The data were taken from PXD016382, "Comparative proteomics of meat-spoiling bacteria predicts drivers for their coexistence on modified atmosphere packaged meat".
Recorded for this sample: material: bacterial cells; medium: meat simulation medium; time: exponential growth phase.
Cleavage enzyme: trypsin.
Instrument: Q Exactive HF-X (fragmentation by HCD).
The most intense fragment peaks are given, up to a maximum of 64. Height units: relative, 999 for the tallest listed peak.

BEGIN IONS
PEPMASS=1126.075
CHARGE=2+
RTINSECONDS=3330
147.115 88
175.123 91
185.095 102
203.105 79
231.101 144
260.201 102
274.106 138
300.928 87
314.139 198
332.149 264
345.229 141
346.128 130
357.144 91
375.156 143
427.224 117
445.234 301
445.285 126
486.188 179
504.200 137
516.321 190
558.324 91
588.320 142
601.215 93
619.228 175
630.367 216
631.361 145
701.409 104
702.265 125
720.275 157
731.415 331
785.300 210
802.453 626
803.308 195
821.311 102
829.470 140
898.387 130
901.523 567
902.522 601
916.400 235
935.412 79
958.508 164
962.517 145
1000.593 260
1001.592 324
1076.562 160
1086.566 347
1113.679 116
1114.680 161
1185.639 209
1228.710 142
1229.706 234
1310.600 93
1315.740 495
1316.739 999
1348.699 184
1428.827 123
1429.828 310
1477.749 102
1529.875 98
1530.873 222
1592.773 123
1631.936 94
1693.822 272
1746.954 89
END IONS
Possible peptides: {"TTELITDEYVQEQLNEGLR": "99%"}
Explained intensity: 26%
Bonds covered: 15 of 18
Measured neutral mass: 2250.135 Da
Peak annotations: 175.123 -> y(1), 345.229 -> y(3), 588.320 -> y(5), 701.409 -> y(6), 829.470 -> y(7), 958.508 -> y(8), 1086.566 -> y(9), 1185.639 -> y(10), 1348.699 -> y(11), 1477.749 -> y(12), 1592.773 -> y(13), 1693.822 -> y(14), 203.105 -> b(2), 332.149 -> b(3), 445.234 -> b(4), 558.324 -> b(5), 185.095 -> b(2)-H2O, 314.139 -> b(3)-H2O, 427.224 -> b(4)-H2O, 346.128 -> int. TDE
Looks chimeric with: SGETEDTTISDLVVATNAGQIK (2+, m/z 1125.08): 147.115 -> y(1), 260.201 -> y(2), 274.106 -> b(3), 375.156 -> b(4), 445.285 -> y(4), 504.200 -> b(5), 516.321 -> y(5), 619.228 -> b(6), 630.367 -> y(6), 720.275 -> b(7), 731.415 -> y(7), 802.453 -> y(8), 901.523 -> y(9), 1000.593 -> y(10), 1113.679 -> y(11), 1228.710 -> y(12), 1315.740 -> y(13), 1428.827 -> y(14), 1529.875 -> y(15)